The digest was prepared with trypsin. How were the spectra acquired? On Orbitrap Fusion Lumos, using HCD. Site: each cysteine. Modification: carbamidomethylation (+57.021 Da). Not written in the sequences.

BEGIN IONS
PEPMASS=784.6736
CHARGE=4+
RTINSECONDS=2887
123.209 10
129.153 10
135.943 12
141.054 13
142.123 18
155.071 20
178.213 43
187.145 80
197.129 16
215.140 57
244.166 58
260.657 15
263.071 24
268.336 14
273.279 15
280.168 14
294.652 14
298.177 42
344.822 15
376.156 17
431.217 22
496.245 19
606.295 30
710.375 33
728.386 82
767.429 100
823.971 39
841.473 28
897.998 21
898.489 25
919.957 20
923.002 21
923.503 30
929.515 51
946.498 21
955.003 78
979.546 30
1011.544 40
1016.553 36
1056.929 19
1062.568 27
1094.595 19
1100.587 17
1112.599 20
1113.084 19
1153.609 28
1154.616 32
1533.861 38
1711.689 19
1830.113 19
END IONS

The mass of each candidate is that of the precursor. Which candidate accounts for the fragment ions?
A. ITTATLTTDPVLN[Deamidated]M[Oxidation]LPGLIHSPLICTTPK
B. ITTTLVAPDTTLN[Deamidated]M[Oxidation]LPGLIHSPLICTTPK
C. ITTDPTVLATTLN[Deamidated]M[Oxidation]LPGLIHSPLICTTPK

ITTDPTVLATTLN[Deamidated]M[Oxidation]LPGLIHSPLICTTPK, candidate C. Ion types: b and y; matched: 11 for A, 12 for B and 15 for C.

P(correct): 99%
Ions assigned: 767.429: y14++ | 728.386: b7 | 187.145: a2 | 955.003: y17++ | 244.166: y2 | 215.140: b2 | 929.515: y8 | 298.177: b3-H2O | 1011.544: y18++ | 823.971: y15++ | 1533.861: y14 | 1016.553: y9 | 710.375: b7-H2O | 1154.616: y10 isotope | 606.295: y5 | 923.503: y17-CH4SO++ isotope | 979.546: y18-CH4SO++ | 1153.609: y10 | 841.473: b8 | 263.071: int(N[Deamidated]M[Oxidation]) | 431.217: b4 | 946.498: y17-NH3++ | 923.002: y17-CH4SO++ | 1112.599: y20++ | 376.156: int(LN[Deamidated]M[Oxidation]) | 197.129: b2-H2O